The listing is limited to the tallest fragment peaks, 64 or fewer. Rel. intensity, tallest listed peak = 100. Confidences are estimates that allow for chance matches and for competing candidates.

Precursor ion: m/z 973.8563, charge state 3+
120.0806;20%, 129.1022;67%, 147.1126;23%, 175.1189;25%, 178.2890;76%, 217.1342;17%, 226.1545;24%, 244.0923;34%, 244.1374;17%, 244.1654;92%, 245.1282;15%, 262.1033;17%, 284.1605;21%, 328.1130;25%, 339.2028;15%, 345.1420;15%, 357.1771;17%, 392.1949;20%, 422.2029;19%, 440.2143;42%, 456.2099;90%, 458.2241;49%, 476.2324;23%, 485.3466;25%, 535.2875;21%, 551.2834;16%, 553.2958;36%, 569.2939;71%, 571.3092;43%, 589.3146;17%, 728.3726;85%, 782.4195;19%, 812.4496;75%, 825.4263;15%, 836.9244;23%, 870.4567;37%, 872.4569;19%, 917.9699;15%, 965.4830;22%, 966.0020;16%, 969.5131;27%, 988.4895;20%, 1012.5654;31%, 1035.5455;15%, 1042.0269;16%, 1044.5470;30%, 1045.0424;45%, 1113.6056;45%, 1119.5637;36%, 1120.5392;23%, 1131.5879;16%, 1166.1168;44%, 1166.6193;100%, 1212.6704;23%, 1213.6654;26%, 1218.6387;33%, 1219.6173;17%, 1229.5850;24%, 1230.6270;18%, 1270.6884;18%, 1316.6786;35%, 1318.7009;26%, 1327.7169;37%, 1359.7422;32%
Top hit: SSSLTLPPKYNQPFFVTSLPDDKIPK, good, 90%
Calculated monoisotopic mass: 2918.5430 Da | Explained intensity: 56% | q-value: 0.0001 | From protein: Tripeptidyl-peptidase 2 (Tpp2, Q64514) | Position in protein: 936-961 | Species: Mus musculus | Residues whose order the peaks leave open: L4-T5, P7-Q12, P13-F14, S18-L19, P20-D22, K23-I24
Labelled peaks:
m/z 147.1126: y1 +K
m/z 244.1654: y2 +P
m/z 485.3466: y4 +KI
m/z 812.4496: y7 +PDD
m/z 1012.5654: y9 +SL
m/z 1113.6056: y10 +T
m/z 1212.6704: y11 +V
m/z 1359.7422: y12 +F
m/z 1166.1168: y20++
m/z 262.1033: b3 +SSS
m/z 476.2324: b5 +LT
m/z 589.3146: b6 +L
m/z 1316.6786: b12
m/z 129.1022: y1-H2O
m/z 226.1545: y2-H2O
m/z 1213.6654: y21-H2O++
m/z 244.0923: b3-H2O
m/z 357.1771: b4-H2O
m/z 458.2241: b5-H2O
m/z 571.3092: b6-H2O
m/z 328.1130: internal-PDD
m/z 392.1949: internal-PFF
m/z 456.2099: internal-PDDK
m/z 569.2939: internal-PDDKI
m/z 728.3726: internal-PPKYNQ
m/z 120.0806: imm. F
m/z 1166.6193: y20++ iso1

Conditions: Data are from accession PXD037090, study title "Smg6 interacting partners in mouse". In terms of species, the sample is from Mus musculus. Recorded for this sample: material: chromatoid body from testis; genotype: Smg6 germ-cell conditional knockout (Ngn3-Cre); extract: DDX4 immunoprecipitation (chromatoid body isolation). The protease here was trypsin. Tandem mass spectra were obtained on LTQ Orbitrap Elite by means of HCD fragmentation.